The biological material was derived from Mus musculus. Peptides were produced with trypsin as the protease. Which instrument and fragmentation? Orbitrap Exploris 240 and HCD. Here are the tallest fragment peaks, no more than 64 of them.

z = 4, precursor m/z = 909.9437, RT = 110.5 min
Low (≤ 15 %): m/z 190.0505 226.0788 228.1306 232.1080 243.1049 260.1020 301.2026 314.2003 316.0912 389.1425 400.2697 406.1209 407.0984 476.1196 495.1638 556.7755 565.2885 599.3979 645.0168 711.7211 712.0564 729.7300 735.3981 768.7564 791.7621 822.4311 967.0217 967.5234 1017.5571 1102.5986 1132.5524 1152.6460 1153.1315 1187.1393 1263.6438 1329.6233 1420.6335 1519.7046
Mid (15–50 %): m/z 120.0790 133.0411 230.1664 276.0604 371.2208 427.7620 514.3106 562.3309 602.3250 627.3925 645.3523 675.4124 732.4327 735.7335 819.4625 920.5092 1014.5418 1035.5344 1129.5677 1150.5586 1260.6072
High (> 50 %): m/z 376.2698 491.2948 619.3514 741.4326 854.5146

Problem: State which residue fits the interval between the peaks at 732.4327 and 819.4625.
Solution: gap=87.0298; residue=serine (S); residue mass=87.0320

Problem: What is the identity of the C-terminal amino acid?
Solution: K = lysine.

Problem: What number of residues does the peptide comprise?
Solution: Residue count: 28.

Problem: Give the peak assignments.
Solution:
376.2698 y_1
491.2948 y_2
619.3514 y_3
732.4327 y_4
819.4625 y_5
920.5092 y_6
1035.5344 y_7
1150.5586 y_8
1263.6438 y_9
301.2026 b_1
400.2697 b_2
514.3106 b_3
627.3925 b_4
741.4326 b_5
854.5146 b_6
1014.5418 b_7
1129.5677 b_8
1260.6072 b_9
1420.6335 b_10
1519.7046 b_11
602.3250 y_3-17
1132.5524 y_8-18
599.3979 a_4
228.1306 internal NI
232.1080 internal C(cam)V-28
243.1049 internal NQ
260.1020 internal C(cam)V
276.0604 internal C(cam)D
314.2003 internal ILS
389.1425 internal LC(cam)D
407.0984 internal C(cam)DM
133.0411 imm(C(cam))
230.1664 tag ion

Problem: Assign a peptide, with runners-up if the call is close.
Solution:
- (tmt)-AVNINLC(cam)DMC(cam)VILSANQNNIDDTSLQDK(tmt) (confidence 99%)

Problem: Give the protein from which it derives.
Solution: Calcium-activated potassium channel subunit alpha-1 (Kcnma1, Q08460), residues 860 to 887.